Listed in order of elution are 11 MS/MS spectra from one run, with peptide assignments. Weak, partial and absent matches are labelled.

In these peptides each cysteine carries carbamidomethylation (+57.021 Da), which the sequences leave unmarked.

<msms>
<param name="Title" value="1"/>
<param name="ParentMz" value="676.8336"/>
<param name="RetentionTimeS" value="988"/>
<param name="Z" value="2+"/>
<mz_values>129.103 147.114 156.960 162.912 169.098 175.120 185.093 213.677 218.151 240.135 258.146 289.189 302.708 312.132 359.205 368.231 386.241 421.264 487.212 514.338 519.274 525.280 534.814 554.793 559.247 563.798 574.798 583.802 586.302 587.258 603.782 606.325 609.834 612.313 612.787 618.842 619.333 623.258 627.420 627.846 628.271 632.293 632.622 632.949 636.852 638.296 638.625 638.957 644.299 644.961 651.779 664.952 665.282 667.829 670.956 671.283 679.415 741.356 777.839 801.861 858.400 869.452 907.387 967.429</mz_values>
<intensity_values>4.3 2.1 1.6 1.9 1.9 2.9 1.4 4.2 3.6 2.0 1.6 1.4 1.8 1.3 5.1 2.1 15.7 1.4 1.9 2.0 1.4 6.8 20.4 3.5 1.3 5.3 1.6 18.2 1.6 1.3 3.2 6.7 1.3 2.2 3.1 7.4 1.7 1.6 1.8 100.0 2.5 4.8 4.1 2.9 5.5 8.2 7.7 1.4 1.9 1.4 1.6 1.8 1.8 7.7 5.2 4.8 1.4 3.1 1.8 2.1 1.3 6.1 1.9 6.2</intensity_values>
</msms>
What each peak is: 147.114 -> y1, 218.151 -> y2, 289.189 -> y3, 386.241 -> y4, 514.338 -> y5, 627.420 -> y6, 583.802 -> y10(2+), 559.247 -> b5, 967.429 -> b8, 603.782 -> b11(2+), 129.103 -> y1-18, 368.231 -> y4-18, 534.814 -> y10-98(2+), 574.798 -> y10-18(2+), 628.271 -> b6-98, 741.356 -> b7-98, 869.452 -> b8-98, 519.274 -> b10-98(2+), 554.793 -> b11-98(2+), 627.846 -> prec-98(2+), 667.829 -> prec-18(2+), 169.098 -> int PA, 240.135 -> int PAA
Top hit: ADSRES[Phospho]LKPAAK [probable] / ADS[Phospho]RESLKPAAK [outside chance]
The site of the modification is ambiguous.

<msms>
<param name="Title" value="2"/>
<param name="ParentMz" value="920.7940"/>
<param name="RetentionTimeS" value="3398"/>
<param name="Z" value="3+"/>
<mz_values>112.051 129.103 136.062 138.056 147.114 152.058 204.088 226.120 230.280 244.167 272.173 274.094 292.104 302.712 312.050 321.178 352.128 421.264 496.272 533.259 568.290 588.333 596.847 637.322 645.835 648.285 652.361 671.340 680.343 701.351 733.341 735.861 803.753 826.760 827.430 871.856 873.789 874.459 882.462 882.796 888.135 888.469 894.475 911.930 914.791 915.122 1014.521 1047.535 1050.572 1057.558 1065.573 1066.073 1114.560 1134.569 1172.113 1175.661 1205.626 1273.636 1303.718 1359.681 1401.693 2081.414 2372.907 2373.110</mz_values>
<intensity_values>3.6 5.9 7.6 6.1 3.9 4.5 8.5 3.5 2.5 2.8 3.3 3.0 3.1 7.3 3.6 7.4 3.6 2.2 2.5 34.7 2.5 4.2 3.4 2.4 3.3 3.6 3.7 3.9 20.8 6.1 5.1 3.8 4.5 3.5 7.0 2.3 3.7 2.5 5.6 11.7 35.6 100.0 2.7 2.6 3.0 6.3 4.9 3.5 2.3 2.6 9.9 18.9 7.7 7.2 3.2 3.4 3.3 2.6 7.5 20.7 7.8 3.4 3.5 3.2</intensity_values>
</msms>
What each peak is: 147.114 -> y1, 321.178 -> y3, 533.259 -> y5, 648.285 -> y6, 1047.535 -> y10, 1134.569 -> y11, 1359.681 -> y13, 680.343 -> y13(2+), 1014.521 -> y19(2+), 803.753 -> y22(3+), 352.128 -> b3, 733.341 -> b6, 1273.636 -> b11, 637.322 -> b11(2+), 1401.693 -> b12, 701.351 -> b12(2+), 1114.560 -> b20(2+), 129.103 -> y1-18, 671.340 -> y13-18(2+), 735.861 -> y14-17(2+), 1175.661 -> b11-98, 588.333 -> b11-98(2+), 1303.718 -> b12-98, 652.361 -> b12-98(2+), 1065.573 -> b20-98(2+), 888.135 -> prec-98(3+), 914.791 -> prec-18(3+), 915.122 -> prec-17(3+), 226.120 -> int PQ, 888.469 -> prec-98(3+) 13C, 1066.073 -> b20-98(2+) 13C
Top hit: ALS[Phospho]PQRPLTTQQPQSGTLKDPDSSK [probable]
Termini: one end was not made by the enzyme

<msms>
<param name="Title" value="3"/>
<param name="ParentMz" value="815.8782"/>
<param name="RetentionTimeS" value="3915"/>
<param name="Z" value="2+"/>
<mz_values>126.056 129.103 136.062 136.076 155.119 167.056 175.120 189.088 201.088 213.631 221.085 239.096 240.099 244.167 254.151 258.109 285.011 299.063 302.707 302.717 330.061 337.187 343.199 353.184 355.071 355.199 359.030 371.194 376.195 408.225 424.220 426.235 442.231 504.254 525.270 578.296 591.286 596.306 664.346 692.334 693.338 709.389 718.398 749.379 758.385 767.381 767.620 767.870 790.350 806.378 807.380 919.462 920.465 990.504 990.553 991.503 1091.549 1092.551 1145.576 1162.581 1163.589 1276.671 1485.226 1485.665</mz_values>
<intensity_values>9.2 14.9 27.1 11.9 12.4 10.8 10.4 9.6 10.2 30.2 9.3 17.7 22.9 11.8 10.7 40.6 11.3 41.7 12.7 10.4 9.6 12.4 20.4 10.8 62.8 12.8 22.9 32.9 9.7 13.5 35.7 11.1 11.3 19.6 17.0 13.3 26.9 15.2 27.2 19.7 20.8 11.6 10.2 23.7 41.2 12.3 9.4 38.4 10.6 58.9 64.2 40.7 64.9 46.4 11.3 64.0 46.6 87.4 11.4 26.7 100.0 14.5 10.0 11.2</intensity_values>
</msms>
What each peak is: 175.120 -> y1, 376.195 -> y4, 504.254 -> y6, 591.286 -> y7, 692.334 -> y8, 806.378 -> y9, 919.462 -> y10, 990.504 -> y11, 1091.549 -> y12, 1162.581 -> y13, 189.088 -> b2, 258.109 -> b3-98, 371.194 -> b4-98, 442.231 -> b5-98
Top hit: TSS[Phospho]IATALNTSGAGGSR [favoured] / TS[Phospho]SIATALNTSGAGGSR [outside chance] / T[Phospho]SSIATALNTSGAGGSR [outside chance]
The site of the modification is ambiguous.

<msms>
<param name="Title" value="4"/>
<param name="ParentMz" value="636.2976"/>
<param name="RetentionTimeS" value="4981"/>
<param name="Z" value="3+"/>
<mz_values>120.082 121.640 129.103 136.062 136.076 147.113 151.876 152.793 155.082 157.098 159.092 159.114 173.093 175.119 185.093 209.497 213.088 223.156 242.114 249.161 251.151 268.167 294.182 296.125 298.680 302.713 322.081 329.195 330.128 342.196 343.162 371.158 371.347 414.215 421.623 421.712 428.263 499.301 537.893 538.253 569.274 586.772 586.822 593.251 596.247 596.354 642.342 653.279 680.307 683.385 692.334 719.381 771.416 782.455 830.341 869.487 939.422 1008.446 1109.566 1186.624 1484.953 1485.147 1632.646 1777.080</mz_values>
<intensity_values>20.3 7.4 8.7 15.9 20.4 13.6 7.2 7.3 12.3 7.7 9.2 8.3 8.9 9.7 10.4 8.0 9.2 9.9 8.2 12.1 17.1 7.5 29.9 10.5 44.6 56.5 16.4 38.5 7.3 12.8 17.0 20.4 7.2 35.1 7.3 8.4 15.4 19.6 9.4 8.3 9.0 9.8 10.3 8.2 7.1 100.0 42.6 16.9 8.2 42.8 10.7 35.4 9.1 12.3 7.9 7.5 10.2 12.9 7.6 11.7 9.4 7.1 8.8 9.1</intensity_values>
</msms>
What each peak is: 175.119 -> y1, 329.195 -> y3, 428.263 -> y4, 499.301 -> y5, 596.354 -> y6, 298.680 -> y6(2+), 683.385 -> y7, 342.196 -> y7(2+), 782.455 -> y8, 869.487 -> y9, 1186.624 -> y12, 642.342 -> y13(2+), 719.381 -> y15(2+), 242.114 -> b3-98, 322.081 -> b3-18, 371.158 -> b4-98, 939.422 -> b10-98, 155.082 -> int PG, 157.098 -> int SP-28, 173.093 -> int AT, 185.093 -> int SP, 268.167 -> int PAV, 569.274 -> int PGPPGY, 136.076 -> imm(Y)
Top hit: S[Phospho]ATEPGPPGYSVSPAVPGR selected as M+1 [probable] / SAT[Phospho]EPGPPGYSVSPAVPGR selected as M+1 [outside chance]
The site of the modification is ambiguous.

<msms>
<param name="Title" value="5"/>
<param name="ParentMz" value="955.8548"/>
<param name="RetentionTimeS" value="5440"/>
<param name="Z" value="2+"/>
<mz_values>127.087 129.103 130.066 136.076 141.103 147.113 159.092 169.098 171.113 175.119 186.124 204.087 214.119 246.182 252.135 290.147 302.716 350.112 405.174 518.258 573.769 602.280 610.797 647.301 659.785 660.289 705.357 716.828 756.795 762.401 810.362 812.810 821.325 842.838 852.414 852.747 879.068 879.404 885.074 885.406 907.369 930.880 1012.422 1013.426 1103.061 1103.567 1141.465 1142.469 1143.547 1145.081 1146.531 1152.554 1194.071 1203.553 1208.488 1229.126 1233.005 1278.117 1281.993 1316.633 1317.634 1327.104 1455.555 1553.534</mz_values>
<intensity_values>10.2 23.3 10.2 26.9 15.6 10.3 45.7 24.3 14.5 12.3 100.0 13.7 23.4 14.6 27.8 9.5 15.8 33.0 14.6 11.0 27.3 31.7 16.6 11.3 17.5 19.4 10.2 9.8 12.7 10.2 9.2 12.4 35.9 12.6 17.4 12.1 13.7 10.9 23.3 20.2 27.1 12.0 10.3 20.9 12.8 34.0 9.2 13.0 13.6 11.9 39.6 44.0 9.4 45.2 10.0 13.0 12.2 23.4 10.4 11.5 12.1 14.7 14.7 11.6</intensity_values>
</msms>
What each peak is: 175.119 -> y1, 290.147 -> y2, 405.174 -> y3, 518.258 -> y4, 647.301 -> y5, 810.362 -> y6, 1012.422 -> y8, 1141.465 -> y9, 136.076 -> imm(Y), 159.092 -> imm(W), 1142.469 -> y9 13C
Top hit: TAWS[Phospho]DEESDYEIDDR [favoured] / T[Phospho]AWSDEESDYEIDDR [outside chance]
The site of the modification is ambiguous.

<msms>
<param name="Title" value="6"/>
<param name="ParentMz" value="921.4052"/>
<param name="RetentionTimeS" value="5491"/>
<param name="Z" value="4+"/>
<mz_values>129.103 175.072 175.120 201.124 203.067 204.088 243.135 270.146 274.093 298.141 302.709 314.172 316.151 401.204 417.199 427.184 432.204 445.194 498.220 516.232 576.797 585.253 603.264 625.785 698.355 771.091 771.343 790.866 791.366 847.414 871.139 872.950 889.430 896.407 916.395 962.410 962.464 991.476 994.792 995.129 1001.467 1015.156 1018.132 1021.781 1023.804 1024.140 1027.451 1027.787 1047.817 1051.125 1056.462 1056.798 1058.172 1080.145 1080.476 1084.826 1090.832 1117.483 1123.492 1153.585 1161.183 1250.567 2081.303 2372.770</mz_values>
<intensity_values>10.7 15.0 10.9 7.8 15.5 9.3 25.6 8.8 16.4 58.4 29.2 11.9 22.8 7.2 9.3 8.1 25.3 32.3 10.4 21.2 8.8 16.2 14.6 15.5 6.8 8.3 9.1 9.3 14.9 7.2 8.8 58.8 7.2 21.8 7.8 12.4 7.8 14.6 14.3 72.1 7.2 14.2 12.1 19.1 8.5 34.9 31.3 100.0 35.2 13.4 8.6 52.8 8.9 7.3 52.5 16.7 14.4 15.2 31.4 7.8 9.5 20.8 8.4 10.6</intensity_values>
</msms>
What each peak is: 175.120 -> y1, 432.204 -> y3, 1250.567 -> y10, 625.785 -> y10(2+), 896.407 -> y15(2+), 1027.451 -> y26(3+), 1056.462 -> y27(3+), 1080.145 -> y28(3+), 203.067 -> b2, 316.151 -> b3, 445.194 -> b4, 516.232 -> b5, 603.264 -> b6, 576.797 -> y10-98(2+), 847.414 -> y15-98(2+), 298.141 -> b3-18, 427.184 -> b4-18, 498.220 -> b5-18, 585.253 -> b6-18, 175.072 -> a2, 417.199 -> a4, 314.172 -> int LEA, 401.204 -> int SLEA, 1027.787 -> y26(3+) 13C
Top hit: DSLEASPVLEDN[Deamidated]SSHKT[Phospho]PDSLEPSPLKES[Phospho]PCR [uncertain] / DSLEASPVLEDNSSHKT[Phospho]PDSLEPSPLKES[Phospho]PCR selected as M+1 [outside chance] / DSLEASPVLEDNSS[Phospho]HKTPDSLEPSPLKES[Phospho]PCR selected as M+1 [outside chance] / DSLEASPVLEDNS[Phospho]SHKTPDSLEPSPLKES[Phospho]PCR selected as M+1 [outside chance]

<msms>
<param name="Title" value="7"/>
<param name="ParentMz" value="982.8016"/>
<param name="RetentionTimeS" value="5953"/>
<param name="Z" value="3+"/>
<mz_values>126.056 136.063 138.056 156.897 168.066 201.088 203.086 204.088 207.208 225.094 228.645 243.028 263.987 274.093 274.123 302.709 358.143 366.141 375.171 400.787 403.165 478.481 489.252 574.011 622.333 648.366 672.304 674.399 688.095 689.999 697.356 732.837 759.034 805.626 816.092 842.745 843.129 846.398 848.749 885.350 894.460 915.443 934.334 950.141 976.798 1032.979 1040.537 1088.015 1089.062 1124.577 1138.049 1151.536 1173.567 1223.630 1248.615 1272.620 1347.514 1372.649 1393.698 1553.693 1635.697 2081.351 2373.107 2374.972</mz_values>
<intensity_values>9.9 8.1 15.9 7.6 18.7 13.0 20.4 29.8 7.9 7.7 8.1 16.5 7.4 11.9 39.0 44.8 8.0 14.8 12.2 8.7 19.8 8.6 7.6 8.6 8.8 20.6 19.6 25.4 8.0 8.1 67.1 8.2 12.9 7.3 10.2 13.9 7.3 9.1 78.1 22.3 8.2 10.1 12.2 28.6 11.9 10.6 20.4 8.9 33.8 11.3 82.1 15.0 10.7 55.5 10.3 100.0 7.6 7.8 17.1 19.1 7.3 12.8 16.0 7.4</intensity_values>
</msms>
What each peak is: 674.399 -> y6, 1393.698 -> y12, 697.356 -> y12(2+), 1032.979 -> y19(2+), 1138.049 -> y21(2+), 1173.567 -> y22(2+), 1272.620 -> y24(2+), 1372.649 -> y26(2+), 915.443 -> y26(3+), 203.086 -> b2, 274.123 -> b3, 403.165 -> b4, 672.304 -> b7, 1553.693 -> b16, 648.366 -> y12-98(2+), 1040.537 -> y20-98(2+), 1089.062 -> y21-98(2+), 1124.577 -> y22-98(2+), 1223.630 -> y24-98(2+), 1088.015 -> b22-98(2+), 375.171 -> a4, 950.141 -> prec-98(3+), 976.798 -> prec-18(3+), 201.088 -> int AE
Top hit: MAAEPTAPLSHSASSDPADRLS[Phospho]PFLAAR [probable]
Termini: one end was not made by the enzyme

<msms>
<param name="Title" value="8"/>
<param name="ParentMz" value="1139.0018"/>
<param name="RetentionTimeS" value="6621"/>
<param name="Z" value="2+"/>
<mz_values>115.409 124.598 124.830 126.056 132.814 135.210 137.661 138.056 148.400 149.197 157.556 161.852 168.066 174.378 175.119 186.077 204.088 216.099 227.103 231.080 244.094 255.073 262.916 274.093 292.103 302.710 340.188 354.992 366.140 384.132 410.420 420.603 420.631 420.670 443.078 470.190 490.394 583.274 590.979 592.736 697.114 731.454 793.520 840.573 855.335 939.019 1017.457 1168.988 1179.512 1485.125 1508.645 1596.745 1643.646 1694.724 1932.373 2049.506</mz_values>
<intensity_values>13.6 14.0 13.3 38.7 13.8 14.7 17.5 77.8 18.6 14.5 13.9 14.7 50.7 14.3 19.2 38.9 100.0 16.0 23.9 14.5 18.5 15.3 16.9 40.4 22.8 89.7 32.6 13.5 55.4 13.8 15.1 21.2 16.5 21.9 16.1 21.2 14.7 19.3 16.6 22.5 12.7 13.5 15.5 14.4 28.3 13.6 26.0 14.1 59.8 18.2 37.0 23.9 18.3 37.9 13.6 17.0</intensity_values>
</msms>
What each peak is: 855.335 -> y7, 1179.512 -> y10, 1508.645 -> y14, 1694.724 -> y15, 1017.457 -> y18(2+), 244.094 -> b2, 470.190 -> b4, 583.274 -> b5, 1596.745 -> y15-98, 216.099 -> a2, 340.188 -> int PEI
Top hit: DQPEIWGSGQPINPSMES[Phospho]PK [favoured]

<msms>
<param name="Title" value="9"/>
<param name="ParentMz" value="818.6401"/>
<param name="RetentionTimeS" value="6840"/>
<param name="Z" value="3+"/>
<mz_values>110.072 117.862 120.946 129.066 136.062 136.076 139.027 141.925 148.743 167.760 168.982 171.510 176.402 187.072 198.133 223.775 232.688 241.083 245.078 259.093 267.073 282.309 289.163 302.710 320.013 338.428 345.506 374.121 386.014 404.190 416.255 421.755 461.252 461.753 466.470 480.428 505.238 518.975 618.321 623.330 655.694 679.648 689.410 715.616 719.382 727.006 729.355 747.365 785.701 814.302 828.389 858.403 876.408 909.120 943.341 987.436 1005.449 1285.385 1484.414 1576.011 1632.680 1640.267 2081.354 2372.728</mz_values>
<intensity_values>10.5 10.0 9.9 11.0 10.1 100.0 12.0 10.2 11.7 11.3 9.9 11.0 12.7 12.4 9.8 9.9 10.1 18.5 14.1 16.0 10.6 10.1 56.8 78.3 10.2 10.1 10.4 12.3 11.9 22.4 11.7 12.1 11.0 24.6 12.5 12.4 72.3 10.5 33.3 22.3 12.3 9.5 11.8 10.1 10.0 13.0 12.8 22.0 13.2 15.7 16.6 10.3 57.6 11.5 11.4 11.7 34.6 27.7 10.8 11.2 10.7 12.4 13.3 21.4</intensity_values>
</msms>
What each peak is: 289.163 -> y2, 404.190 -> y3, 505.238 -> y4, 618.321 -> y5, 747.365 -> y6, 876.408 -> y7, 1005.449 -> y8, 1285.385 -> b10, 729.355 -> y6-18, 858.403 -> y7-18, 987.436 -> y8-18, 814.302 -> b7-98, 943.341 -> b8-98, 241.083 -> int EE-18, 245.078 -> int ED, 259.093 -> int EE, 374.121 -> int EDE, 136.076 -> imm(Y)
Top hit: QGS[Phospho]WEDEEEDYEEELTDNR selected as M+1 [secure]

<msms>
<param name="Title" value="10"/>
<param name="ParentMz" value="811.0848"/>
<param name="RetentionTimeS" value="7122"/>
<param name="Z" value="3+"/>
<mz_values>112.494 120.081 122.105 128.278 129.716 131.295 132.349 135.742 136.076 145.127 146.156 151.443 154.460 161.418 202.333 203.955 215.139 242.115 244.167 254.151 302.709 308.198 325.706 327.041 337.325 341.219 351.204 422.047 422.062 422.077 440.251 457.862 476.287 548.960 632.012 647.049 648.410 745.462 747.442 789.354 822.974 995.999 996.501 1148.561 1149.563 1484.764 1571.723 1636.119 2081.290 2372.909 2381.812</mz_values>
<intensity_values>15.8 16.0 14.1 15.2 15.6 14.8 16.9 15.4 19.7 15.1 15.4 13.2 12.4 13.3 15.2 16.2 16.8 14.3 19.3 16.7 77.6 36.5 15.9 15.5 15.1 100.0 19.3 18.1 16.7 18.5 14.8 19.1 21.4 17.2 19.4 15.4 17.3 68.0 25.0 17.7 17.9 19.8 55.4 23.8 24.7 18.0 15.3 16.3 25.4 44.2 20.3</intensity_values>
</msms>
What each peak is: 244.167 -> y2, 341.219 -> y3, 648.410 -> y6, 745.462 -> y7, 995.999 -> y19(2+), 440.251 -> b5, 747.442 -> b8, 254.151 -> b3-18, 351.204 -> b4-18, 308.198 -> int PPL, 476.287 -> int PAPPL, 996.501 -> y19(2+) 13C
Top hit: ASLPAPPLPGVNSSSET[Phospho]PPPLPPK selected as M+1 [uncertain] / ASLPAPPLPGVNSSS[Phospho]ETPPPLPPK selected as M+1 [outside chance] / ASLPAPPLPGVNSS[Phospho]SETPPPLPPK selected as M+1 [outside chance] / ASLPAPPLPGVNS[Phospho]SSETPPPLPPK selected as M+1 [outside chance]
The site of the modification is ambiguous.

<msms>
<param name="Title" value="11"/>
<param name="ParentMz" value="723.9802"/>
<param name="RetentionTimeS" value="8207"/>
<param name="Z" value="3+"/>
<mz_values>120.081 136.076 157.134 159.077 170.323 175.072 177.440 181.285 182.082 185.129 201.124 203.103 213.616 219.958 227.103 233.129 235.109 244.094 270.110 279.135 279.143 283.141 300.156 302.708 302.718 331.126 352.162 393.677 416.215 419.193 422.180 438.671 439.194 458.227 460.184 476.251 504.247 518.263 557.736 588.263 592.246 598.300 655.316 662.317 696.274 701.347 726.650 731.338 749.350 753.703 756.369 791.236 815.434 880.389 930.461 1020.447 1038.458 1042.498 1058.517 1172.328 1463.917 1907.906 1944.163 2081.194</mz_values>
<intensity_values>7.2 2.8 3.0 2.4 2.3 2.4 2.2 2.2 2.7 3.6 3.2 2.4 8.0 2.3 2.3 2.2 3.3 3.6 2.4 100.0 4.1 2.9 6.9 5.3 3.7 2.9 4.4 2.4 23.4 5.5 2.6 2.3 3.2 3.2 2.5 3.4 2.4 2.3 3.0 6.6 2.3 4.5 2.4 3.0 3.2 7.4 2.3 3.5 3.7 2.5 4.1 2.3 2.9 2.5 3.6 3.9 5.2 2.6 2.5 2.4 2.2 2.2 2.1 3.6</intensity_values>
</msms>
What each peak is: 182.082 -> y1, 279.135 -> y2, 185.129 -> b2, 300.156 -> b3, 504.247 -> b5, 662.317 -> b7, 749.350 -> b8, 880.389 -> b9, 1038.458 -> b11, 419.193 -> y4-98, 518.263 -> y5-98, 731.338 -> b8-18, 1020.447 -> b11-18, 157.134 -> a2, 476.251 -> a5, 159.077 -> int SA, 235.109 -> int SF, 283.141 -> int PAN, 120.081 -> imm(F), 136.076 -> imm(Y)
Top hit: LADFGSASMASPANSFVGT[Phospho]PY [favoured] / LADFGSASMASPANS[Phospho]FVGTPY [outside chance]
The site of the modification is ambiguous.

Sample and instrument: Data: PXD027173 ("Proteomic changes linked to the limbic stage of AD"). The specimen is from Homo sapiens. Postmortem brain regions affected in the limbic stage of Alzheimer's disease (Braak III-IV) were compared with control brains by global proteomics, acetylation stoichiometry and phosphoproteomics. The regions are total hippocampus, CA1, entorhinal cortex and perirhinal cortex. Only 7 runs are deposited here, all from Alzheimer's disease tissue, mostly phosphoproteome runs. Cryostat sections lysed in SDS/DTT, alkylated, ethanol precipitated; lysines chemically acetylated with NAS-d3 for global/acetylome, or Fe(III)-IMAC phosphopeptide enrichment; tryptic digestion; nanoLC C18 on Q Exactive HF-X, top20 or top15 DDA. Experimental condition: material: brain tissue, perirhinal cortex; clinical group: Alzheimer's disease (Braak stage III-IV); extract: Fe(III)-IMAC phosphopeptide enrichment. The proteins underwent trypsin digestion. For these spectra the fragmentation method was HCD.